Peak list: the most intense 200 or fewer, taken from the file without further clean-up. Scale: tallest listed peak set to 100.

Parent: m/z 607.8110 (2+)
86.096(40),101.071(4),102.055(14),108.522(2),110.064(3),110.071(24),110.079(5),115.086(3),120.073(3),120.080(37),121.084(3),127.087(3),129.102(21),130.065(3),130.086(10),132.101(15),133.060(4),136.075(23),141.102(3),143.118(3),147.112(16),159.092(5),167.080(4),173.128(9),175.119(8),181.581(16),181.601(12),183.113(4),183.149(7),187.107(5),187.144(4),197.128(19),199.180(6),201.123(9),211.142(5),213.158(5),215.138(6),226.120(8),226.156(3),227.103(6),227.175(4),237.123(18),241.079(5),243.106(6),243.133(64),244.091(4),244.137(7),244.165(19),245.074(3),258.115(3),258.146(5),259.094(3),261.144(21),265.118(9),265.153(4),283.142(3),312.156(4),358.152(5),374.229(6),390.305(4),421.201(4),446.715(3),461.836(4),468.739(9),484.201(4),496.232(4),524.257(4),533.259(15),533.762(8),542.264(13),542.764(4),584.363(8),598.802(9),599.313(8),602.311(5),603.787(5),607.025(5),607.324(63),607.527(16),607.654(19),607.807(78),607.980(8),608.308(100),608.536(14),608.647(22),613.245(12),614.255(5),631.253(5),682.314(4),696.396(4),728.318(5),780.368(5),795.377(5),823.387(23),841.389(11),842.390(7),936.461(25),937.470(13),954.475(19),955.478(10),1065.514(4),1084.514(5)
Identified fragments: 132.101: y1; 261.144: y2; 374.229: y3; 584.363: y5; 259.094: b2; 631.253: b5; 728.318: b6; 841.389: b7; 421.201: b7^2; 954.475: b8; 542.264: b9^2; 243.133: y2-18; 241.079: b2-18; 484.201: b4-18; 613.245: b5-18; 823.387: b7-18; 936.461: b8-18; 468.739: b8-18^2; 1065.514: b9-18; 533.259: b9-18^2; 102.055: a1; 598.802: p-18^2; 607.807: p^2; 183.149: internal PL-28; 199.180: internal LI-28; 211.142: internal PL; 227.103: internal EP; 227.175: internal LI; 245.074: internal ED; 258.146: internal KE; 86.096: immonium L/I; 244.137: y2-18 13C; 533.762: b9-18^2 13C; 542.764: b9^2 13C; 608.308: p^2 13C; 842.390: b7 13C; 937.470: b8-18 13C; 955.478: b8 13C
Peptide: EEDKEPLIEL
Confidence: 99%
Chemical formula: C53H87N11O21; Calculated monoisotopic mass: 1213.6078 Da; Error: -0.3 ppm; Share of listed intensity explained: 51%; Bonds covered: 6 of 9; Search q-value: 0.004; Protein match: Chloride intracellular channel protein 4 (CLIC4, Q9Y696); Taxon: Homo sapiens

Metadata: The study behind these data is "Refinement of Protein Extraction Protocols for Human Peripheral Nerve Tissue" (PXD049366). The material is from Homo sapiens. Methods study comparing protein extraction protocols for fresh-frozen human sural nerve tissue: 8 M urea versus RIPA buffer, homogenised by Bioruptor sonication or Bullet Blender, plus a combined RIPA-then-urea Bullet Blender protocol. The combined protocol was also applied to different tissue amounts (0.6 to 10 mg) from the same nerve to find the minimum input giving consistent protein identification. The sample: material: sural nerve tissue, fresh frozen; extract: RIPA buffer then 8 M urea, Bullet Blender; dose: 10000 µg tissue. The digestion used trypsin. The measurements used Orbitrap Eclipse as the mass spectrometer and HCD for fragmentation.